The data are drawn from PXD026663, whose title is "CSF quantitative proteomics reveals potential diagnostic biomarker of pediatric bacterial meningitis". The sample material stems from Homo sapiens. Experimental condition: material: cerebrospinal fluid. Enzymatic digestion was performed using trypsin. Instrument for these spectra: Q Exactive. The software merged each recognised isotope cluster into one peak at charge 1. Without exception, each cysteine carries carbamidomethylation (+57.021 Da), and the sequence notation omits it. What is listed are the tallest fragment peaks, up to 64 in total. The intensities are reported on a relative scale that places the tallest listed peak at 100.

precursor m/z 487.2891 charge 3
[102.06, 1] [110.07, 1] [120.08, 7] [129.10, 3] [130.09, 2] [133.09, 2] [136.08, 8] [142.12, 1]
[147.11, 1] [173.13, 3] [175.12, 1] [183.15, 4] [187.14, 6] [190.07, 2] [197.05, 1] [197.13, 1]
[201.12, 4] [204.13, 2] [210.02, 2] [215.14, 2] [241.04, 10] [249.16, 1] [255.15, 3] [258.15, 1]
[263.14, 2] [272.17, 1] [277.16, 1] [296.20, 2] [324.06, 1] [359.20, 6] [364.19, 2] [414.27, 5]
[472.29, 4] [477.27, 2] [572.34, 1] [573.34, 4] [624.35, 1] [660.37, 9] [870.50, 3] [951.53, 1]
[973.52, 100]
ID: ITVYLPLSTISPR
Match confidence: 99%
Alternatives: none in contention
Chemical formula: C68H114N16O19; Precursor mass error: +0.6 ppm; Cleavages seen: 9 of 12; From protein: Reelin (RELN, P78509); Location: 1728-1740; Organism: Homo sapiens
What each peak is: 136.08 imm Y, 175.12 y1, 187.14 a2, 197.13 b2-18, 215.14 b2, 255.15 y2-17, 272.17 y2, 296.20 b3-18, 359.20 y3, 364.19 int. TVY, 472.29 y4, 477.27 b4, 572.34 b5-18, 573.34 y5, 660.37 y6, 870.50 y8